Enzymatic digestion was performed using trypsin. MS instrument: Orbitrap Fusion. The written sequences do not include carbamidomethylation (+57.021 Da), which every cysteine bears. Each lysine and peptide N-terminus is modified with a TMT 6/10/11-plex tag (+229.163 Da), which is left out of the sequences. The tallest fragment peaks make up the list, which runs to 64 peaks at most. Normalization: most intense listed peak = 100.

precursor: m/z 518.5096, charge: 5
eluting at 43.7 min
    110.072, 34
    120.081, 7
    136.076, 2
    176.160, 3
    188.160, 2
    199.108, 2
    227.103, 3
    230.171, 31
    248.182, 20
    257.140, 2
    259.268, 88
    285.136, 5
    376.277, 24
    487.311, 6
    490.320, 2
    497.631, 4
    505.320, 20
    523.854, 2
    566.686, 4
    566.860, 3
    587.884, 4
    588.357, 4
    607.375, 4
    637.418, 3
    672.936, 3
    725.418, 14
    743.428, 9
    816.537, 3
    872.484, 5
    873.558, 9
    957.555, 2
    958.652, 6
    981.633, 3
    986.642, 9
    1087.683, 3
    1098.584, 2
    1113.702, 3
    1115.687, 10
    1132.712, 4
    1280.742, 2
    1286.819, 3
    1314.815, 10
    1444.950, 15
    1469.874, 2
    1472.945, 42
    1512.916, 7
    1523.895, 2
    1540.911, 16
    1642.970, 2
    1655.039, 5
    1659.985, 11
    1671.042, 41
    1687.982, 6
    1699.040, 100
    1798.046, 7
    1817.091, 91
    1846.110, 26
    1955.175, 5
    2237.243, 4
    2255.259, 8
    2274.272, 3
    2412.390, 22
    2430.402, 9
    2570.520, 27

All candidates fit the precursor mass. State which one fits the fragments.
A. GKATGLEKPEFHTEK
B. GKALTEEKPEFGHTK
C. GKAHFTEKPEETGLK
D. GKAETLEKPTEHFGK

Answer: A (GKATGLEKPEFHTEK).

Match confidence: firm, 99%
Fragment matches:
ion	m/z
immonium H	110.072
immonium F	120.081
tag ion	230.171
y1	376.277
y2-H2O	487.311
y2	505.320
y3-H2O	588.357
y4-H2O	725.418
y4	743.428
b4	816.537
y5-H2O	872.484
b5	873.558
a6	958.652
b6	986.642
y7-H2O	1098.584
b7	1115.687
a8	1444.950
b8	1472.945
a10	1671.042
b10	1699.040
b11	1846.110